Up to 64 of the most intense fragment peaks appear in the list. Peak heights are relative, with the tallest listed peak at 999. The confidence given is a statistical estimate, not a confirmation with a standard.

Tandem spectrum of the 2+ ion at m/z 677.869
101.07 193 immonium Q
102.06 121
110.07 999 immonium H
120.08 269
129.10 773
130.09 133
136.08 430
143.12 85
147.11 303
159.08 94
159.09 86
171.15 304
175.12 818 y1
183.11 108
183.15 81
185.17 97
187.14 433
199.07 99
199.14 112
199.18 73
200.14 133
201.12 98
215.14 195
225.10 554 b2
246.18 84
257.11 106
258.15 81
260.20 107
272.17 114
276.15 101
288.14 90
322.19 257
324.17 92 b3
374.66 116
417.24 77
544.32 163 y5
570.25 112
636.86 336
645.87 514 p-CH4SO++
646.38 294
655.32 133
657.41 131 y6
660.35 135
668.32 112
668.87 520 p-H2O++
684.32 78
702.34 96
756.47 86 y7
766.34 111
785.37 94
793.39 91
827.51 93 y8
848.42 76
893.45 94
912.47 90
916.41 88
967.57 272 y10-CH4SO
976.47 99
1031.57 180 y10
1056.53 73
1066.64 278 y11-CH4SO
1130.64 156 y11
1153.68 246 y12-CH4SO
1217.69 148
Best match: HSVGM[+15.9949]AVLGQLAR (prob. 99%)
Chemical formula: C57H99N19O17S; Theoretical neutral mass: 1353.7187 Da; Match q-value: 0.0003; Protein: Peptidyl-tRNA hydrolase (PTRH1, Q86Y79); Position in protein: 46-58; Neutral mass: 1353.723 Da

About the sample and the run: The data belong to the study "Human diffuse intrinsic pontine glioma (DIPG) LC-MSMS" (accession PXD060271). The biological source of the sample is Homo sapiens. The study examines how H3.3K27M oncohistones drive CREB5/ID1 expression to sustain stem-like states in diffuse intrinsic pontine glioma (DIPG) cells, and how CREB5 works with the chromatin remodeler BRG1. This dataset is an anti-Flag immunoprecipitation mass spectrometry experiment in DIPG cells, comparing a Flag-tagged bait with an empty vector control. The proteins underwent trypsin digestion. Data were collected with HCD fragmentation on Q Exactive HF.